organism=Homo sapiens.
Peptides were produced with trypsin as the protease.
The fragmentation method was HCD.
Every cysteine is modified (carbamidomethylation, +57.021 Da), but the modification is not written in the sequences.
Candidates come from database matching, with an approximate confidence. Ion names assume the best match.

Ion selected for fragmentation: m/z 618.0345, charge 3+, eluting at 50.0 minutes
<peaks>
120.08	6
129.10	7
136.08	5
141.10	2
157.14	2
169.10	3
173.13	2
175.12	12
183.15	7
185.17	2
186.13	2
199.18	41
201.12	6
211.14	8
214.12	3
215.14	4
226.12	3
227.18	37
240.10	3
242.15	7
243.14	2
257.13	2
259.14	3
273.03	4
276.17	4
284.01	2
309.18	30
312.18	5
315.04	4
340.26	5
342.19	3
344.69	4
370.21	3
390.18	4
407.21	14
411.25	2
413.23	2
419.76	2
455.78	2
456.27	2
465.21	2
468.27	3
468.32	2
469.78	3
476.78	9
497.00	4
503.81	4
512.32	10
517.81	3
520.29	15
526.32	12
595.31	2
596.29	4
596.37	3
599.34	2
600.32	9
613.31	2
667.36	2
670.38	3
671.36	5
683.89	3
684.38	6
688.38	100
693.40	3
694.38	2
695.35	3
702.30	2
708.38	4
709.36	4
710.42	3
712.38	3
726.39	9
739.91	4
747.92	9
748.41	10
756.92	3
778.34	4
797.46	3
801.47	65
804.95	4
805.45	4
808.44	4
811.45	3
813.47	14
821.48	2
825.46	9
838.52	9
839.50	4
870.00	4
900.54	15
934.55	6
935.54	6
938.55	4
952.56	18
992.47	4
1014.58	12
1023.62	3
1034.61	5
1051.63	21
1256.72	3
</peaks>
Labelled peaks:
688.38  y6
801.47  y7
199.18  a2
227.18  b2
309.18  y5++
1051.63  b9
952.56  b8
520.29  y4
900.54  y8
407.21  y3
813.47  y14++
175.12  y1
1014.58  y9
526.32  b9++
748.41  y13-NH3++
838.52  b7
600.32  y5-NH3
476.78  b8++
747.92  y13-H2O++
211.14  int(PL)
242.15  int(IQ)
183.15  int(PL-CO)
935.54  b8-NH3
934.55  b8-H2O
684.38  y12-NH3++
671.36  y6-NH3
1034.61  b9-NH3
340.26  b3
839.50  b15++
805.45  y14-NH3++ M+1
390.18  y3-NH3
276.17  y2
344.69  y6++
804.95  y14-NH3++
870.00  y15++
169.10  int(AP)
342.19  int(PLM)
370.21  int(IQQ)
259.14  y2-NH3
693.40  b6-NH3
710.42  b6
670.38  y6-H2O
596.37  b5
468.27  b8-NH3++
756.92  y13++
683.89  y12-H2O++
517.81  b9-NH3++
214.12  int(NV)
1256.72  y11
186.13  int(NV-CO)
141.10  int(AP-CO)
468.32  b4
257.13  int(QQ)
411.25  b7-NH3++
599.34  y5-H2O
419.76  b7++
Potential peptides:
- LLIQQNKNVIAPLMTR, probability 99%
Molecular formula: C82H146N24O22S; Calculated monoisotopic mass: 1851.0764 Da; Organism: Homo sapiens; Observed mass: 1851.082 Da